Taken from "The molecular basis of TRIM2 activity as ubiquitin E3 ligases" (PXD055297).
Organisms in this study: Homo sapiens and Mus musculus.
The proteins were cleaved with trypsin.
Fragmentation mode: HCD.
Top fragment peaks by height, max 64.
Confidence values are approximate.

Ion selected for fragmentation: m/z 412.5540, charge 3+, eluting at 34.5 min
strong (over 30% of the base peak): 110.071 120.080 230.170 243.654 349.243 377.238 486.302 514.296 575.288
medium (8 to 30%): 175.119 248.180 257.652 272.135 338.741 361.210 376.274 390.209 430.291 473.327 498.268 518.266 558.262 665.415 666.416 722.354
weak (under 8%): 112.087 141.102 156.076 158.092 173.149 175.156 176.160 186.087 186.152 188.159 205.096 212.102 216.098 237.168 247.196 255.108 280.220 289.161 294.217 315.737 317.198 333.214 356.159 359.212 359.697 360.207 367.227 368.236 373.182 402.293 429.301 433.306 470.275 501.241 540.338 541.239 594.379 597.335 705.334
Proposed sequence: (tmt)-FHFGQTNR
Reliability: 99%
PTMs: a TMT 6/10/11-plex tag on the N-terminus | Formula: C53[13C]4H83N16[15N]O14 | Theoretical neutral mass: 1234.6410 Da | Share of listed intensity explained: 65% | Cleavages seen: 7 of 7 | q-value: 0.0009 | Precursor neutral mass: 1234.640 Da | Stretches of unproven order: none
Fragment assignments: H immonium at 110.071, R-NH3 immonium at 112.087, F immonium at 120.080, y1-NH3+ at 158.092, y1+ at 175.119, internal GQ at 186.087, internal FG at 205.096, internal TN at 216.098, tag ion at 230.170, b2++ at 257.652, y2-NH3+ at 272.135, y2+ at 289.161, a1+ at 349.243, b4++ at 359.697, y3-NH3+ at 373.182, b1+ at 377.238, y3+ at 390.209, a2+ at 486.302, y4-NH3+ at 501.241, b2+ at 514.296, y4+ at 518.266, y5-NH3+ at 558.262, y5+ at 575.288, y6-NH3+ at 705.334, y6+ at 722.354